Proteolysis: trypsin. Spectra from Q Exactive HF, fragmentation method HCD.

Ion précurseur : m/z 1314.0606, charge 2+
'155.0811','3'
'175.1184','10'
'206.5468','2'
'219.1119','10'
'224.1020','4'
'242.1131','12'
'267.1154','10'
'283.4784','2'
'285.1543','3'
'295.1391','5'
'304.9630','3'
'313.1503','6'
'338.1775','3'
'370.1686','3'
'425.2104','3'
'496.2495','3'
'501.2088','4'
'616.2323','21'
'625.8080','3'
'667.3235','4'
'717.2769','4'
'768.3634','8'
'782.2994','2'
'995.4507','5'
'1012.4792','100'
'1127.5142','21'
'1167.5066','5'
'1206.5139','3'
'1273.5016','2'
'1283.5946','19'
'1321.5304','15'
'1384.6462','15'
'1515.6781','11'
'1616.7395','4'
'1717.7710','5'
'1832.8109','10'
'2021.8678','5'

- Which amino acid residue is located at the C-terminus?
  R, that is, arginine.

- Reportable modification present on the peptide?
  Modifications to report: none.

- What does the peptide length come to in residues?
  Residue count: 25.

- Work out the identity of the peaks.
  int PG (155.0811), y1 (175.1184), int PGS-H2O (224.1020), int PGS (242.1131), a2 (267.1154), int PGSA (313.1503), y2 (338.1775), int PGSAG (370.1686), y4 (496.2495), int PGSAGM (501.2088), y6 (667.3235), y7 (768.3634), y9-NH3 (995.4507), y9 (1012.4792), y10 (1127.5142), y12 (1283.5946), y13 (1384.6462), y14 (1515.6781), y15 (1616.7395), y16 (1717.7710), y17 (1832.8109)

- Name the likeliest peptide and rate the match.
  1) YMPGSAGMDTTMTGVDPFTGNSAYR, probability 0.99